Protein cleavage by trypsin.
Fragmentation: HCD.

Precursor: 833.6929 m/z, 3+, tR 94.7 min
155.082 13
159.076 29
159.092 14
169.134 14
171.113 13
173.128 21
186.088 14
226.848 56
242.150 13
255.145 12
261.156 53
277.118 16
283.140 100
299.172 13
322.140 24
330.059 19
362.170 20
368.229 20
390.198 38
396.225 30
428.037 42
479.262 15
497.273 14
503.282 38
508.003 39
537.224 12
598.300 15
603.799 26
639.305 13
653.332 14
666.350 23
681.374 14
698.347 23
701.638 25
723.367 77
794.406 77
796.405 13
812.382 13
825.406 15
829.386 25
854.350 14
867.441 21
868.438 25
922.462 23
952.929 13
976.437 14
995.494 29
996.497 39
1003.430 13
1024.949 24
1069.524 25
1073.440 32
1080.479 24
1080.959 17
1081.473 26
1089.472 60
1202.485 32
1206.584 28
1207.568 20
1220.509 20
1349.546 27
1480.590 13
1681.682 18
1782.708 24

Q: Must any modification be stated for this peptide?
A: Yes, it bears glutathionylation on C13.

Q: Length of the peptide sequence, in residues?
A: It has 21 residues.

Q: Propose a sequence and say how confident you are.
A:
* SAYPGQITSNMFC[Glutathione]AGYLEGGK (confidence 0.90)

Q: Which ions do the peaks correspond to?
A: 261.16 [y3] | 390.20 [y4] | 503.28 [y5] | 666.35 [y6] | 723.37 [y7] | 794.41 [y8] | 1202.49 [y9] | 1349.55 [y10] | 1480.59 [y11] | 1782.71 [y14] | 1089.47 [y18++] | 159.08 [b2] | 322.14 [b3] | 1003.43 [y16-H2O++] | 1080.96 [y18-NH3++] | 283.14 [int PGQ] | 299.17 [int GQI] | 396.23 [int PGQI] | 497.27 [int PGQIT]